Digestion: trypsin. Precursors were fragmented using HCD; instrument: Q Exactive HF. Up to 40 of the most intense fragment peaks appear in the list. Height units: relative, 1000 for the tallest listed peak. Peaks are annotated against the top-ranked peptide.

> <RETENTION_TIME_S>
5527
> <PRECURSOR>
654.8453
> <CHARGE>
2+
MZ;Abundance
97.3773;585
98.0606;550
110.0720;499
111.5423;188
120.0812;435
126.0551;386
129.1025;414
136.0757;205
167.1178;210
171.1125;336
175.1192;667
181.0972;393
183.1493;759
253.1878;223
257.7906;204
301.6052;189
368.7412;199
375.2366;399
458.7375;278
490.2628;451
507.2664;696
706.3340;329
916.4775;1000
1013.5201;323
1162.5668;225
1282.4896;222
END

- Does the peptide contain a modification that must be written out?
  No modification to report.

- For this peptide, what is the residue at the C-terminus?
  Arginine, i.e. R.

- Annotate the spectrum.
  a(2) (171.1125); y(1) (175.1192); b(2)-H2O (181.0972); y(3) (375.2366); y(8)²⁺ (458.7375); b(5) (490.2628); y(9)²⁺ (507.2664); y(6) (706.3340); y(8) (916.4775); y(9) (1013.5201)

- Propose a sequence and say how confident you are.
  #1 PTPPPITDDLSR (99%)

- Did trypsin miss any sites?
  None were missed.